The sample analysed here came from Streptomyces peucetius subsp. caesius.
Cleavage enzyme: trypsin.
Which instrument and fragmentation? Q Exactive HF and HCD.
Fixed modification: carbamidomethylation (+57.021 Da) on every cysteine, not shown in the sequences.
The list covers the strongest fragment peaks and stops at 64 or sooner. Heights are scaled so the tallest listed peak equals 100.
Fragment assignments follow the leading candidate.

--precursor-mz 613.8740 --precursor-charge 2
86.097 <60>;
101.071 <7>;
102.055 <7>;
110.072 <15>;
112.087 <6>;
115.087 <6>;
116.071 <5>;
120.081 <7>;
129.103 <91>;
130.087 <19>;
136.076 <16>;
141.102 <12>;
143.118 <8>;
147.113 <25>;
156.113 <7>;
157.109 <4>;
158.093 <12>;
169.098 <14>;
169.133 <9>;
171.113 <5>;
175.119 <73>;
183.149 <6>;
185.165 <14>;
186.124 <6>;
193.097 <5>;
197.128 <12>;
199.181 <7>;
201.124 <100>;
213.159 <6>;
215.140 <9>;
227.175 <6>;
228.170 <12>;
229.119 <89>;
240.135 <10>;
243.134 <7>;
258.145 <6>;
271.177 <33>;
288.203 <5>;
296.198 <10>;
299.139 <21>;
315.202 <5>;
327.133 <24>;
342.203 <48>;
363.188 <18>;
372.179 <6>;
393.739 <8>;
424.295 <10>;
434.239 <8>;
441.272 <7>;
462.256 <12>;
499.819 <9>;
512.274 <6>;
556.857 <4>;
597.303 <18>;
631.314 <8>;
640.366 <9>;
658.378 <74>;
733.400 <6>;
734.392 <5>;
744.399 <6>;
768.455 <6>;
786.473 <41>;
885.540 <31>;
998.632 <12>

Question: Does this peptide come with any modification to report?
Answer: Negative.

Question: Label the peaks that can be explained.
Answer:
201.124 → a2
129.103 → y1-H2O
229.119 → b2
658.378 → y6
86.097 → immonium L/I
342.203 → b3
786.473 → y7
885.540 → y8
147.113 → y1
130.087 → y1-NH3
363.188 → y3
185.165 → int(LV-CO)
462.256 → y4
998.632 → y9
228.170 → int(VK)
197.128 → int(PV)
296.198 → int(PVV)
424.295 → int(VKPV)
169.133 → int(PV-CO)
499.819 → y9++
640.366 → y6-H2O
393.739 → y7++
199.181 → int(IL-CO)
102.055 → immonium E
441.272 → b4
512.274 → int(PVVSE)
227.175 → int(IL)
213.159 → int(LV)
768.455 → y7-H2O
258.145 → y2-H2O

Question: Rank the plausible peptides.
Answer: DILVKPVVSEK
Conf.: 99%

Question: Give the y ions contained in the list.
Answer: y1, y3, y4, y6, y7, y8 and y9.

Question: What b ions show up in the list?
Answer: b2, b3 and b4.